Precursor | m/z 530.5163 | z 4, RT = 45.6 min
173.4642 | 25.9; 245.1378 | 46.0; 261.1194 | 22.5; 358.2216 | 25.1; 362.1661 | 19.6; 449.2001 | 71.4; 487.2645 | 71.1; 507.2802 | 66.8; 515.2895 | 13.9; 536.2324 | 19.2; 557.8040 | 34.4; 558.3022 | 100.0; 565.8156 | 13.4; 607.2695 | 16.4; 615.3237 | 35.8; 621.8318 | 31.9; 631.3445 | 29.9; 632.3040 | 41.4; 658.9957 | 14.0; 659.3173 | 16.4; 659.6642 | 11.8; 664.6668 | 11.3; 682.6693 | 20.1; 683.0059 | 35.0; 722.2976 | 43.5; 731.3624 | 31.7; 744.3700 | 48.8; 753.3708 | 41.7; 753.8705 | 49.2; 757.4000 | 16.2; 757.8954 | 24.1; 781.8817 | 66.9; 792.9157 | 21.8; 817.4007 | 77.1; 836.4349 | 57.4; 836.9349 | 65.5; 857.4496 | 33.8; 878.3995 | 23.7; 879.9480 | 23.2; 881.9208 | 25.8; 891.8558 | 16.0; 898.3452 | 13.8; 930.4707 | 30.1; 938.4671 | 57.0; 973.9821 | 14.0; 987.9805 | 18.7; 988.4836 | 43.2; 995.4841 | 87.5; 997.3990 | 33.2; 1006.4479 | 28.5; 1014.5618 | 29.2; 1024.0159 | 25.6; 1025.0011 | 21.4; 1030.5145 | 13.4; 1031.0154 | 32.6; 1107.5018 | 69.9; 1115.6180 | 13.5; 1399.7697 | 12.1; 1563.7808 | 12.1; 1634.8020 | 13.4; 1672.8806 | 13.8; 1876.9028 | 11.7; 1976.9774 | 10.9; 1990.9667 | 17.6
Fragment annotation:
631.34,y6
245.14,z2
358.22,z3
487.26,z4
558.30,z5
615.32,z6
744.37,z7
857.45,z8
507.28,z9²⁺
557.80,z10²⁺
621.83,z11²⁺
757.40,z13²⁺
792.92,z14²⁺
836.43,z15²⁺
879.95,z16²⁺
930.47,z17²⁺
987.98,z18²⁺
659.00,z18³⁺
682.67,z19³⁺
261.12,c3
362.17,c4
449.20,c5
536.23,c6
607.27,c7
722.30,c8
878.40,c9
1006.45,c10
1107.50,c11
632.30,c12²⁺
753.37,c14²⁺
781.88,c15²⁺
817.40,c16²⁺
881.92,c17²⁺
938.47,c18²⁺
995.48,c19²⁺
1014.56,z9+H
1399.77,z12+H
683.01,z19³⁺+i
753.87,c14²⁺+i
757.90,z13²⁺+i
836.93,z15²⁺+i
988.48,z18²⁺+i
Proposed peptides:
- GADTSSADRQTRLEGAEINK, 99%
PTMs: none
Elemental formula: C84H143N29O35
Calculated monoisotopic mass: 2118.0301 Da
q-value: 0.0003
Protein match: Kinesin-like protein KIF2A (Kif2a, P28740)
Location: 463-482
Species: Mus musculus
Order taken from the database: none

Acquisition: Sample origin: Mus musculus. Conditions of this sample: run type: fraction series; strain: C57BL/6; material: cerebellum; extract: synaptosome fraction; treatment: DSSO cross-linking; fraction: SCX fraction 18. The peptides come from proteins digested with trypsin. Spectra from LTQ Orbitrap Elite, fragmentation method ETD.